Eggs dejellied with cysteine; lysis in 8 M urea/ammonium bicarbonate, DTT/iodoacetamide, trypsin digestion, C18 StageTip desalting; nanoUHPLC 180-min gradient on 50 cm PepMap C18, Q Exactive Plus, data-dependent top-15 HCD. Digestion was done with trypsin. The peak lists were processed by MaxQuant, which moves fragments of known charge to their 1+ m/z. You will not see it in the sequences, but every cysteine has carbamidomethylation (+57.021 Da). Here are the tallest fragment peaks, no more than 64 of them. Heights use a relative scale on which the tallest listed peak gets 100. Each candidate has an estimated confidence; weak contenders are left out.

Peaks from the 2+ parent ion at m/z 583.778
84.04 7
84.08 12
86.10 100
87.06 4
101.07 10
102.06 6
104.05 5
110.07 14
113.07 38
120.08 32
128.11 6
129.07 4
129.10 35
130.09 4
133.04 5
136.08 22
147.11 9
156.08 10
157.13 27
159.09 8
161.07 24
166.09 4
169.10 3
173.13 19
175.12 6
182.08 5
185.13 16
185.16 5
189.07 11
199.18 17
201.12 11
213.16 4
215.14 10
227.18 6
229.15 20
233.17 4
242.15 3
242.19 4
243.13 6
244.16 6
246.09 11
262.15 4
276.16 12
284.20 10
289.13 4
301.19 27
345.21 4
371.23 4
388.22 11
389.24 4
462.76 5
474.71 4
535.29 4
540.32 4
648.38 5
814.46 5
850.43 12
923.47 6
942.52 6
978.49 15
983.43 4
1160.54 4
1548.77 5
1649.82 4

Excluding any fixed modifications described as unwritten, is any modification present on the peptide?
No modifications to list.

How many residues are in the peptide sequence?
Residues: 12.

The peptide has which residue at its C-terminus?
Lysine, i.e. K.

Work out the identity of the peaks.
y1 (147.11), y3 (301.19), y4 (388.22), y5 (535.29), y6 (648.38), y8 (850.43), y10 (978.49), b2 (189.07), b3 (246.09), y1-H2O (129.10), y1-NH3 (130.09), a2 (161.07), imm. K-NH3 (84.08), imm. L/I (86.10), imm. M (104.05), imm. F (120.08)

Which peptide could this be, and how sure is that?
1) GMGASDLFSPGK [0.99]